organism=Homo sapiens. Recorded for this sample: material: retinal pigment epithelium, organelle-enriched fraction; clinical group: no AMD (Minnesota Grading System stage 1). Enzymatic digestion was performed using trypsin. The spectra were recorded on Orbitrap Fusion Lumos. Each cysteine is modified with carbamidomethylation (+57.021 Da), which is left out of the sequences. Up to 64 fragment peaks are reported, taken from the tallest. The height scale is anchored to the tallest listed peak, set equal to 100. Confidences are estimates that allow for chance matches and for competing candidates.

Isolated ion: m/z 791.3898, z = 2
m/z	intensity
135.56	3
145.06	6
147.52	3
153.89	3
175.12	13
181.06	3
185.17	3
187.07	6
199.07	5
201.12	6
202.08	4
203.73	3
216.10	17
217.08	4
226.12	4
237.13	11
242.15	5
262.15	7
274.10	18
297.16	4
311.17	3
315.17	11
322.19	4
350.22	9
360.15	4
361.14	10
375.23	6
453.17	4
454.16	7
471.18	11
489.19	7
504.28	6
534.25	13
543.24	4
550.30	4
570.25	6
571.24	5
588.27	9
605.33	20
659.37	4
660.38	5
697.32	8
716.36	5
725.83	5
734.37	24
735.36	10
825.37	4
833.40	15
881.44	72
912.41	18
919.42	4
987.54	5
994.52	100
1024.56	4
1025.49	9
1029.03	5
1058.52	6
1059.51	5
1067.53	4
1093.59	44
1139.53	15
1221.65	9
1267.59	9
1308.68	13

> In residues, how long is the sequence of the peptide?
14 residues in total.

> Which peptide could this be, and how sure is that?
SGESQVLFETEISR - 0.99

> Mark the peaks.
175.12 → y1
262.15 → y2
375.23 → y3
504.28 → y4
605.33 → y5
734.37 → y6
881.44 → y7
994.52 → y8
1093.59 → y9
1221.65 → y10
1308.68 → y11
145.06 → b2
274.10 → b3
361.14 → b4
489.19 → b5
588.27 → b6
716.36 → y6-H2O
471.18 → b5-H2O
570.25 → b6-H2O
571.24 → b6-NH3
187.07 → internal-GE
199.07 → internal-ES-H2O
201.12 → internal-IS
216.10 → internal-SQ
217.08 → internal-ES
297.16 → internal-SQV-H2O
315.17 → internal-SQV